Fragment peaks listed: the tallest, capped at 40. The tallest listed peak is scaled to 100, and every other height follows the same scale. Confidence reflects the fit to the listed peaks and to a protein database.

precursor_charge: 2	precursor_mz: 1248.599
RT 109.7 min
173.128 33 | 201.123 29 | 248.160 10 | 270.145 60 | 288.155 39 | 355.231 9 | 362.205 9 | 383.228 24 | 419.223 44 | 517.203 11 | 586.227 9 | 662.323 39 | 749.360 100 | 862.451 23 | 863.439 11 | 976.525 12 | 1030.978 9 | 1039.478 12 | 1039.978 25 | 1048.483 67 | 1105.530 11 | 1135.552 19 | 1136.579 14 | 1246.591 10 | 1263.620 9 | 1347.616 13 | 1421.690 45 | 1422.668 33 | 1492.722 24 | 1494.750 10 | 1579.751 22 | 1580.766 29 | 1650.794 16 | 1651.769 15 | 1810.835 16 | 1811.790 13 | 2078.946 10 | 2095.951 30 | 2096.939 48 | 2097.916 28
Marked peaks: 248.16 (y2), 362.21 (y3), 419.22 (y4), 662.32 (y6), 749.36 (y7), 862.45 (y8), 1135.55 (y10), 1263.62 (y11), 1421.69 (y13), 1492.72 (y14), 1579.75 (y15), 1650.79 (y16), 1810.84 (y17), 2095.95 (y20), 1048.48 (y20++), 201.12 (b2), 288.16 (b3), 1246.59 (y11-NH3), 1347.62 (y12-NH3), 2078.95 (y20-NH3), 1039.48 (y20-H2O++), 1039.98 (y20-NH3++), 270.15 (b3-H2O), 383.23 (b4-H2O), 173.13 (a2), 1580.77 (y15 isotope), 2096.94 (y20 isotope)
Leading candidate: SISLPTSC[Carbamidomethyl]ASAGTQC[Carbamidomethyl]LISGWGNTK, secure
Modified residues: carbamidomethylation on C8 and carbamidomethylation on C15; Matched intensity: 81%; Observed mass: 2495.183 Da; Cleavage: one end was not made by the enzyme; Order taken from the database: S1-I2, P5-S7, G12-T13, C15-L16, G19-W20, T23-K24

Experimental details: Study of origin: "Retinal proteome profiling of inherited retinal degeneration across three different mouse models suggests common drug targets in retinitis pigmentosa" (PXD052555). Sample origin: Mus musculus. Sample conditions: material: retina; genotype: wild type; health: healthy; time: postnatal day 38; setting: dark rearing to postnatal day 28, then cyclic light rearing for 9 days; sex: female. Protease: trypsin. The fragmentation method was HCD, and the measurements were made on Q Exactive.